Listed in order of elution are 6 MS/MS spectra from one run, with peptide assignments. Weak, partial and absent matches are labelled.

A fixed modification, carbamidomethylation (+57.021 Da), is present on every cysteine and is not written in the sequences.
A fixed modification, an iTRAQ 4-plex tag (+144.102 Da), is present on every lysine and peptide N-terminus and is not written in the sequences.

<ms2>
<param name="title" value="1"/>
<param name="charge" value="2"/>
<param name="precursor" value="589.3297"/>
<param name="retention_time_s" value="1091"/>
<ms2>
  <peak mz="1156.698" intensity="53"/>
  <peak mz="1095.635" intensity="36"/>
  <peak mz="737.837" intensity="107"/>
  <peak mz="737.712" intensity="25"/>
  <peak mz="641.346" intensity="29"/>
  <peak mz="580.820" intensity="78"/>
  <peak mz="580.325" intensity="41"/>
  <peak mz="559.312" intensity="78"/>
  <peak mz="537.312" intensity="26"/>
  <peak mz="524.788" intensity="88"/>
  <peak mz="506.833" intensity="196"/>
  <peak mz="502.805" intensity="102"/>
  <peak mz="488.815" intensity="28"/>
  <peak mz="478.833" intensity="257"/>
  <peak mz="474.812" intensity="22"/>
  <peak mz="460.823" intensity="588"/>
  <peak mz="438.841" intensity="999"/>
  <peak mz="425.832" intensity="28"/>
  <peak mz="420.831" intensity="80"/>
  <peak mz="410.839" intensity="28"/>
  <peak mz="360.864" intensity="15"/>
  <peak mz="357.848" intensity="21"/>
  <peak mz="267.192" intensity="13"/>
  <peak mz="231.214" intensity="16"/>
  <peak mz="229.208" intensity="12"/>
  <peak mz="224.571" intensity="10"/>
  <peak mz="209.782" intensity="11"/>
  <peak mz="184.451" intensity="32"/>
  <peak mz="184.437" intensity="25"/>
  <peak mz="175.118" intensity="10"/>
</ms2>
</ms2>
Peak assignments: -
Peptide call: no reliable match
Precursor neutral mass: 1176.645 Da

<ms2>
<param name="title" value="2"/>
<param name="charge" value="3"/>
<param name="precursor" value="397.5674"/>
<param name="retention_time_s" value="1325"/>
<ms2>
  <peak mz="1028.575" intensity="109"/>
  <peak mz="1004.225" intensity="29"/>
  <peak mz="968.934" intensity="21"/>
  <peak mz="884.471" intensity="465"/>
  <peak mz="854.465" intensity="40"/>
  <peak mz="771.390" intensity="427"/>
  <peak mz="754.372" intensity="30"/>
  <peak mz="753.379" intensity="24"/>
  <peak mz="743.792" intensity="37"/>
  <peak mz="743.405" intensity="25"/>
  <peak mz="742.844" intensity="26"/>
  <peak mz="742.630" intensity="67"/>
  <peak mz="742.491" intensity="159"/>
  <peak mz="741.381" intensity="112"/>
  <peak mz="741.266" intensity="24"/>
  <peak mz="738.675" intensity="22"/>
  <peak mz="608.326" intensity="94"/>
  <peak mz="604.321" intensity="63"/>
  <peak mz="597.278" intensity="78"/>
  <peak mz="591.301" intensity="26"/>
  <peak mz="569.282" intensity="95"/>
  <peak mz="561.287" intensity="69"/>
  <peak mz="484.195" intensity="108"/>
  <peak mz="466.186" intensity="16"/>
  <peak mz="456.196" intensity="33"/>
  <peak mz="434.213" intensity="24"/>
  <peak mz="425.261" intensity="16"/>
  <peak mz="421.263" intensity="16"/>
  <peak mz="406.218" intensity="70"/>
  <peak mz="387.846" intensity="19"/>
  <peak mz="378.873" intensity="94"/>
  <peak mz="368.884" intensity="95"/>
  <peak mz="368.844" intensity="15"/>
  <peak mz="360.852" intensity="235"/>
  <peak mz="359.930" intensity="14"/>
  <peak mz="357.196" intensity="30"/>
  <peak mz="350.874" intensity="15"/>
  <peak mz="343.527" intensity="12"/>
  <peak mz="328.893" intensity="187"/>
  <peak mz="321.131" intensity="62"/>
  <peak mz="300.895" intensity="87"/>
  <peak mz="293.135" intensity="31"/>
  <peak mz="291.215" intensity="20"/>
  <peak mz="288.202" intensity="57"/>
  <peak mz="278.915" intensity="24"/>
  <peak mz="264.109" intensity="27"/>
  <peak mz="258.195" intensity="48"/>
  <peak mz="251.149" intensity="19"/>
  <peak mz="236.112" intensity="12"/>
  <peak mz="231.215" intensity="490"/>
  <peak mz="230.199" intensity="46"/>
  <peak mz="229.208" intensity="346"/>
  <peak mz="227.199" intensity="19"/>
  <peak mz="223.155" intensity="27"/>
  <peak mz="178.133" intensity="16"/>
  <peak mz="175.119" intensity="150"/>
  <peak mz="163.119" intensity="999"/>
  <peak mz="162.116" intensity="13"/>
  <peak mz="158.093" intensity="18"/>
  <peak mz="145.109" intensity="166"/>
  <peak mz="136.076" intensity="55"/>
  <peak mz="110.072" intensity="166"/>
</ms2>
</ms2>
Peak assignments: -
Peptide call: unassigned
Precursor neutral mass: 1189.680 Da

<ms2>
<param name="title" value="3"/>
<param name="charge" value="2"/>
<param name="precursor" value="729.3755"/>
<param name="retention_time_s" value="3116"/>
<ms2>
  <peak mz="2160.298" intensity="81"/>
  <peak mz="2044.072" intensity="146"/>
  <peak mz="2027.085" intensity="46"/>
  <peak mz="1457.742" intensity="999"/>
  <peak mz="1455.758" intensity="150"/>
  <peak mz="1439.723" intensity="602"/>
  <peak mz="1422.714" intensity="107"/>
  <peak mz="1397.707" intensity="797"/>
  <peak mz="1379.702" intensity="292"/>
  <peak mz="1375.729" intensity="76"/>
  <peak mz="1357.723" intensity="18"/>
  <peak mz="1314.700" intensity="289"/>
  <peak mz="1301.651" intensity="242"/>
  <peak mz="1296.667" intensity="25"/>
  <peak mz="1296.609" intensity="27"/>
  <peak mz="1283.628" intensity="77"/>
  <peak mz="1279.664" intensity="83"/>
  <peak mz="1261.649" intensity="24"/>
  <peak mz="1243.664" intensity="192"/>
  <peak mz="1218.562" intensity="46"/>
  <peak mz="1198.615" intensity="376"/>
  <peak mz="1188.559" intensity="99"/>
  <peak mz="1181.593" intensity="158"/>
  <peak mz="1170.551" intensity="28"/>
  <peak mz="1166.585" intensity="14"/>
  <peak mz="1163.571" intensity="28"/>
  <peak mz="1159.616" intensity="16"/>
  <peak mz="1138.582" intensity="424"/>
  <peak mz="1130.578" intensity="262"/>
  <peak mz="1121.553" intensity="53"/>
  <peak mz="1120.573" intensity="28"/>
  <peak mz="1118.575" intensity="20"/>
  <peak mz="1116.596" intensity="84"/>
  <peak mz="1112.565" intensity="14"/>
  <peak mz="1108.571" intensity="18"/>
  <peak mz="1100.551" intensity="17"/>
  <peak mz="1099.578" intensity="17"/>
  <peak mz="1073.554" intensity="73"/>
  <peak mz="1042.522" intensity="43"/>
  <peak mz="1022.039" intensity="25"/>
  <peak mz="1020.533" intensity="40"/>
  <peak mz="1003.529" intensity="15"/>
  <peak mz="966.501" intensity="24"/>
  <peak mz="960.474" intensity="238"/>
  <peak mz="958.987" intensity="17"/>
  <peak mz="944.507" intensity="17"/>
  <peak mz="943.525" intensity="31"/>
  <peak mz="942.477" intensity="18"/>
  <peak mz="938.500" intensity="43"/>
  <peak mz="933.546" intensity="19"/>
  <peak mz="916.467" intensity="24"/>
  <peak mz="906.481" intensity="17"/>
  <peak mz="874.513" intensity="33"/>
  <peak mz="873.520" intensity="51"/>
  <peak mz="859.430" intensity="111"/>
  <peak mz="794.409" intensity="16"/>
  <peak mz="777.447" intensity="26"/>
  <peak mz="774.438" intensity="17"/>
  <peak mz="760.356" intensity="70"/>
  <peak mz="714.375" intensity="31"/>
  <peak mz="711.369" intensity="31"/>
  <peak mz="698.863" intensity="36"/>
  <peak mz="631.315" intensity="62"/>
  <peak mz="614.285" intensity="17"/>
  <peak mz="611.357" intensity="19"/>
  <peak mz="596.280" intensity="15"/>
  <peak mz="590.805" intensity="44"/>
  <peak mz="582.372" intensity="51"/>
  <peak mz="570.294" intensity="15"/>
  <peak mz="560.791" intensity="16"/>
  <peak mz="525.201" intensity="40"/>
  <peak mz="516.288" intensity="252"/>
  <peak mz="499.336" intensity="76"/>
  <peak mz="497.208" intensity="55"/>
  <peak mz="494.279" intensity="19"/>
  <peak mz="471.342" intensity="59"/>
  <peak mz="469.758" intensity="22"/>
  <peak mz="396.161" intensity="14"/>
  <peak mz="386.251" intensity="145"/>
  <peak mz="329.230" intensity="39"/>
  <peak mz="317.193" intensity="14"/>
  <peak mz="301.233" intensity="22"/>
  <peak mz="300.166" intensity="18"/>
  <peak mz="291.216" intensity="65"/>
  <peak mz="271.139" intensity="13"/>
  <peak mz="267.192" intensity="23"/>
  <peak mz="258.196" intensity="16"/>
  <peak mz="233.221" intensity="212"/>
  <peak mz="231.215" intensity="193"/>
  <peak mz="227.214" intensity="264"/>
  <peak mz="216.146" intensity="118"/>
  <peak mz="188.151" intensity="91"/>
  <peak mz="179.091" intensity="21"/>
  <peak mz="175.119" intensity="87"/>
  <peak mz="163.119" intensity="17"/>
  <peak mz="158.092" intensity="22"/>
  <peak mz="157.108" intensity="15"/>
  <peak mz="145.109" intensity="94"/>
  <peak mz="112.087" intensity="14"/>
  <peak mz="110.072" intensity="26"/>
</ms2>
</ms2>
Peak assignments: -
Peptide call: no confident match
Precursor neutral mass: 1456.736 Da
Seems to contain ions of: ALGLTVEDAQAAR (2+), giving y1+ 175.119, y3+ 317.193, b2+ 329.230, b3+ 386.251, b4+ 499.336, y5+ 516.288, y6+ 631.315, y7+ 760.356, y8+ 859.430, b8+ 943.525, y9+ 960.474, y10+ 1073.554, y11+ 1130.578, y12+ 1243.664

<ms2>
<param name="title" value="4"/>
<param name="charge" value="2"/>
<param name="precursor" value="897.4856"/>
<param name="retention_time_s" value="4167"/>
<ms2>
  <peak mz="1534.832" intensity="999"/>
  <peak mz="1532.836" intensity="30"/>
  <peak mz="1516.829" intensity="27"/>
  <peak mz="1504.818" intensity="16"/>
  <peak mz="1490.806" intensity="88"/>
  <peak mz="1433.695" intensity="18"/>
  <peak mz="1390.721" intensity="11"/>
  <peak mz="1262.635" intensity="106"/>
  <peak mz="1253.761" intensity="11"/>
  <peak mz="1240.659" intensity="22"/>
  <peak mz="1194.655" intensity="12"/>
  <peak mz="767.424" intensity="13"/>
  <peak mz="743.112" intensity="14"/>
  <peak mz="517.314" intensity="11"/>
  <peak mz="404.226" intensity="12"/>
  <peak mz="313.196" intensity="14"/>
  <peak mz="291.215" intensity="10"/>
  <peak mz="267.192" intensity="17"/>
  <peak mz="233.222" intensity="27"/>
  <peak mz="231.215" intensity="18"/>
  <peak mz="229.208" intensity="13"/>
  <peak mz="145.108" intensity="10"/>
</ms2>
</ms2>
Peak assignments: -
Peptide call: none found
Precursor neutral mass: 1792.957 Da

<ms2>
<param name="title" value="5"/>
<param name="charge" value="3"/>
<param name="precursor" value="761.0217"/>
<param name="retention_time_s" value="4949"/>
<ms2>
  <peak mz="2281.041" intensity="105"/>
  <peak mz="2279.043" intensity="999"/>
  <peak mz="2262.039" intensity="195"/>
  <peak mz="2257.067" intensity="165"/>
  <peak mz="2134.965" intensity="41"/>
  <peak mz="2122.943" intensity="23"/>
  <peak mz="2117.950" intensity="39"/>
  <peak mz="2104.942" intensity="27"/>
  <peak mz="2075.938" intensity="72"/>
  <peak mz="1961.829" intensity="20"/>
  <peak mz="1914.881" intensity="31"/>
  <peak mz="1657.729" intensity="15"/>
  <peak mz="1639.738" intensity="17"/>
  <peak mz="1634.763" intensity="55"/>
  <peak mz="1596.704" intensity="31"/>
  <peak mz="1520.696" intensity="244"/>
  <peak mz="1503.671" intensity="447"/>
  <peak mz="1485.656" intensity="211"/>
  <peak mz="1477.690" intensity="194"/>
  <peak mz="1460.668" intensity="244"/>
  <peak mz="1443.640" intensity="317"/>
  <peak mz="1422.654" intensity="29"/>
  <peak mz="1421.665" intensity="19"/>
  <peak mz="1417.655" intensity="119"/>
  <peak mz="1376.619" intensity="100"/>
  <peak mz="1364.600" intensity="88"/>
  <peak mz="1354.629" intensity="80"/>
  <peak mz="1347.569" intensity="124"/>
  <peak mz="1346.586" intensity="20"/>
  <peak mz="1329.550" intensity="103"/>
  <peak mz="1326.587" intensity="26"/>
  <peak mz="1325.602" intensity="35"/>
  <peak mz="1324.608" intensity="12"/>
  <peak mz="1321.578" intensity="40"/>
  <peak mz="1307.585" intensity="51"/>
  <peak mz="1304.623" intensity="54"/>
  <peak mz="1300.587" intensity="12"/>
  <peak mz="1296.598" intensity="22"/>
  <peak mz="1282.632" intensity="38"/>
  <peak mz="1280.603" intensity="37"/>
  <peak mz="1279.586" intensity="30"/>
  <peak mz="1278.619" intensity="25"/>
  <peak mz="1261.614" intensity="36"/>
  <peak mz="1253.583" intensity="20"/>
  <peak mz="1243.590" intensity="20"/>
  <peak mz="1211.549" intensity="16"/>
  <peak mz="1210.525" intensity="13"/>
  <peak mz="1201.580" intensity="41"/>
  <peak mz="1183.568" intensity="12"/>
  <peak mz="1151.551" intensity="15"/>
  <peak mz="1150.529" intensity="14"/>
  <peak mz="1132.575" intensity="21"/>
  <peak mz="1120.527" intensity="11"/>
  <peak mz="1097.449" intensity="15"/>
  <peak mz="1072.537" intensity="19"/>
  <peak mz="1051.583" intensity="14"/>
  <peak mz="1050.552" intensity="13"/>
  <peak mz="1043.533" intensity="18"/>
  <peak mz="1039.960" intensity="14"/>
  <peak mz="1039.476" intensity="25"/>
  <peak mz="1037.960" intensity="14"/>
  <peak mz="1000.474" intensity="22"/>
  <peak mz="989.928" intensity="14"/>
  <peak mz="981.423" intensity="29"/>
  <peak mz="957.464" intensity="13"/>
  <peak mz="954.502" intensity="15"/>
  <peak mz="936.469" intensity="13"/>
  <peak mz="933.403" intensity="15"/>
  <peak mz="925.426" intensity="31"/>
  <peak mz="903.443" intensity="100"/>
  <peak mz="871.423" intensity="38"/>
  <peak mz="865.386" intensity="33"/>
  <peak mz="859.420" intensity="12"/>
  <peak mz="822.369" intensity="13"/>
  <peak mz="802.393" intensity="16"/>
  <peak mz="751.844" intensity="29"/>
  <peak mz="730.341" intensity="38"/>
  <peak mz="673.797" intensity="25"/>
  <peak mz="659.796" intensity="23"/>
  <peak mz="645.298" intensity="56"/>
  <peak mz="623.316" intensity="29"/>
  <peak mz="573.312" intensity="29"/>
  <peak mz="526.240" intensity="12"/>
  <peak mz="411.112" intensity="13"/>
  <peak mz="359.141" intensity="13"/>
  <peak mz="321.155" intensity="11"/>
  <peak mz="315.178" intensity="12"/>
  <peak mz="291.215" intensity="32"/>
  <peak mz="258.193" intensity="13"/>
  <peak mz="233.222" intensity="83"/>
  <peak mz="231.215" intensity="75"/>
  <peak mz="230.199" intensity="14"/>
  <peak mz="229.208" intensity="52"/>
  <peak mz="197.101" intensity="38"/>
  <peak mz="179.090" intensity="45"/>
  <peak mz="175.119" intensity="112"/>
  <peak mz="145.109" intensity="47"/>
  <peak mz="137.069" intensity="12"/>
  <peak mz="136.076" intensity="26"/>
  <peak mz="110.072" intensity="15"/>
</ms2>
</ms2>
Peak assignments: -
Peptide call: unidentified
Precursor neutral mass: 2280.043 Da

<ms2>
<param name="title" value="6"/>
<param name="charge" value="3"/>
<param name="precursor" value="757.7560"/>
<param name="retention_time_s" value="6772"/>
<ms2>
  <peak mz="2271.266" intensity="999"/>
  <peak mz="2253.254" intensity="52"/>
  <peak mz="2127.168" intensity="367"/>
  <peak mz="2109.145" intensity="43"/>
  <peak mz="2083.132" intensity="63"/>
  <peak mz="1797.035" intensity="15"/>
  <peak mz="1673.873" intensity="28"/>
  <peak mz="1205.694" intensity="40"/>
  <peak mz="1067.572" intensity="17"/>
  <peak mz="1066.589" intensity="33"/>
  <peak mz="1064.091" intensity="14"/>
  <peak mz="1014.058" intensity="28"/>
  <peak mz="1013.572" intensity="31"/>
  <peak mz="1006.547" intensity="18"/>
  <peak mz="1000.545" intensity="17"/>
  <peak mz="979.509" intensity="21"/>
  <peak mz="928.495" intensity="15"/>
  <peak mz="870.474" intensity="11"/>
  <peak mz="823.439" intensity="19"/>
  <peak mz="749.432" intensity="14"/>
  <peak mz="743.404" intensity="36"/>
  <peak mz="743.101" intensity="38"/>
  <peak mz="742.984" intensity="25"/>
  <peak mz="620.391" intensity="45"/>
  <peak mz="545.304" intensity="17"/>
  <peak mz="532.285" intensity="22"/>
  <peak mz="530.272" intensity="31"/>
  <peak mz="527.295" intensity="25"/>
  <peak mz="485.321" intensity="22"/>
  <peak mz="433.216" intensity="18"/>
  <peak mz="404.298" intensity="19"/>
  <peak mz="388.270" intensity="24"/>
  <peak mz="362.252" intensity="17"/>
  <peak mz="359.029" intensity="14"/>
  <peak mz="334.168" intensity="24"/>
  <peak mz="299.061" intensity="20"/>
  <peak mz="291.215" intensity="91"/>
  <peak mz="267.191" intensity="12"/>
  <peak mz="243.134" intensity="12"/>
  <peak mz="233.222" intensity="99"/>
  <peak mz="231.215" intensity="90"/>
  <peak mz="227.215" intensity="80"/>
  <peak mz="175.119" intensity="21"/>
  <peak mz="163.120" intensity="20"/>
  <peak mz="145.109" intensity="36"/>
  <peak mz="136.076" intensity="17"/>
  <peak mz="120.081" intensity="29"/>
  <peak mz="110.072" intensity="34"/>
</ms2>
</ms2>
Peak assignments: -
Peptide call: not identified
Precursor neutral mass: 2270.246 Da

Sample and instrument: Species of origin: Neisseria gonorrhoeae. Recorded for this sample: material: cells; medium: GC agar; time: 20 h growth; extract: whole-cell lysate, tryptic peptides; itraq channels: reference strain ATCC 49226 (114) and three cephalosporin-resistant clinical isolates (115, 116, 117). Digestion: trypsin. Tandem mass spectra were obtained on Q Exactive.